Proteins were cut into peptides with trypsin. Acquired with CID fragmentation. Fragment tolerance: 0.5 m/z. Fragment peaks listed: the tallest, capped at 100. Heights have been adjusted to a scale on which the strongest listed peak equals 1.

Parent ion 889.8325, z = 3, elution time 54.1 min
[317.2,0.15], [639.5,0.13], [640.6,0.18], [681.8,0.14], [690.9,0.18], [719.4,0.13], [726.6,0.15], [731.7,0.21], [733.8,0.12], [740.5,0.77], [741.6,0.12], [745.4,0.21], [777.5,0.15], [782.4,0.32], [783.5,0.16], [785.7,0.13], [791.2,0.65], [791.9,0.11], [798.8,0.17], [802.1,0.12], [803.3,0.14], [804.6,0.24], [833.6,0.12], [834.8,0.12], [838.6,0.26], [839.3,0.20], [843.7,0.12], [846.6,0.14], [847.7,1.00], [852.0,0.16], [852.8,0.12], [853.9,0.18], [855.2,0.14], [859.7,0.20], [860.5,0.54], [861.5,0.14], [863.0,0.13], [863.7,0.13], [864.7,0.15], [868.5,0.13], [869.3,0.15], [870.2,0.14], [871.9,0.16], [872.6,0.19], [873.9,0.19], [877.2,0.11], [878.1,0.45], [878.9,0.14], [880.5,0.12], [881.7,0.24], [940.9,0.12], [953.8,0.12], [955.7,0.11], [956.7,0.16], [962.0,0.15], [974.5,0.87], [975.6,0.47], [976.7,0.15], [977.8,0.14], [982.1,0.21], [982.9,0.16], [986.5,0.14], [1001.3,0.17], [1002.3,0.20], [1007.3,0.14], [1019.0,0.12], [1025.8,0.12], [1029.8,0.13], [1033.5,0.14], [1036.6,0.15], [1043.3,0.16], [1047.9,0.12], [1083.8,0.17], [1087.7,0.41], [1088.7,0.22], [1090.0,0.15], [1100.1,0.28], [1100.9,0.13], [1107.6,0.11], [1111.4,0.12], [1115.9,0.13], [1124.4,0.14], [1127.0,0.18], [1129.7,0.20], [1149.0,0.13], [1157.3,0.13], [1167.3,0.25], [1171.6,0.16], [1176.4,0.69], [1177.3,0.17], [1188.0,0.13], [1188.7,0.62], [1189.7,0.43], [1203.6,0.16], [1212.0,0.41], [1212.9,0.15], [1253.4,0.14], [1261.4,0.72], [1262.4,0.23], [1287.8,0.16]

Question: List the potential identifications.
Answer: VGKKLLEIPSDVTVTLNDNNTVAVK - 0.99

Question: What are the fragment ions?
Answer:
317.2,y3
745.4,y7
860.5,y8
974.5,y9
1087.7,y10
1188.7,y11
1287.8,y12
802.1,y15^2
639.5,b6
881.7,b8
640.6,b12^2
690.9,b13^2
740.5,b14^2
791.2,b15^2
847.7,b16^2
962.0,b18^2
1176.4,b22^2
1212.0,b23^2
1261.4,b24^2
863.7,b8-18
861.5,y8 M+1
975.6,y9 M+1
1088.7,y10 M+1
1189.7,y11 M+1

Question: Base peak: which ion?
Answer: The peak at m/z 847.7 comes from b16^2, that is, the first 16 residues (VGKKLLEIPSDVTVTL), charge 2+.